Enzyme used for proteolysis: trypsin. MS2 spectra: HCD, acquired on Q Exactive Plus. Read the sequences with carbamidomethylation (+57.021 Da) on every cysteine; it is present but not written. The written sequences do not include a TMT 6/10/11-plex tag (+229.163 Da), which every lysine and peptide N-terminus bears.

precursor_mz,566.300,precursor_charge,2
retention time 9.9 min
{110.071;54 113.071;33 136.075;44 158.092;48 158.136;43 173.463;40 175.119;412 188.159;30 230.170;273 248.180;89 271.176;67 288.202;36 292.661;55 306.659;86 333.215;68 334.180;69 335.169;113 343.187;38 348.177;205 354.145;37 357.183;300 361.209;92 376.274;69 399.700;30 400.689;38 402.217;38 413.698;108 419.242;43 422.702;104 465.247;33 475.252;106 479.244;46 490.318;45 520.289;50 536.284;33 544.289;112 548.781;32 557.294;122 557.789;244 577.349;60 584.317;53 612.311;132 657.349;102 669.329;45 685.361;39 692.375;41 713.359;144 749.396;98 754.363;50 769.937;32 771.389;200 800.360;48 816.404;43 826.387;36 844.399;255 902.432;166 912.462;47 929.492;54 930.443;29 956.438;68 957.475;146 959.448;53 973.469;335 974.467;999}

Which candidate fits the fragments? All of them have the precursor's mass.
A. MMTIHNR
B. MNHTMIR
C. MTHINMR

Answer: B, MNHTMIR.

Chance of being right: 0.99
Identified fragments:
175.119: y1
357.183: b4++
230.170: whole tag
844.399: b5
557.789: precursor-NH3++
348.177: b4-H2O++
771.389: y6
957.475: b6
713.359: b4
612.311: b3
557.294: precursor-H2O++
413.698: b5-H2O++
475.252: b2
422.702: b5++
657.349: y5
361.209: b1
333.215: a1
271.176: y2-NH3
110.071: Imm-H
929.492: a6
584.317: a3
754.363: y6-NH3
520.289: y4
158.092: y1-NH3
479.244: b6++
816.404: a5
419.242: y3
685.361: a4
402.217: y3-NH3
826.387: b5-H2O
288.202: y2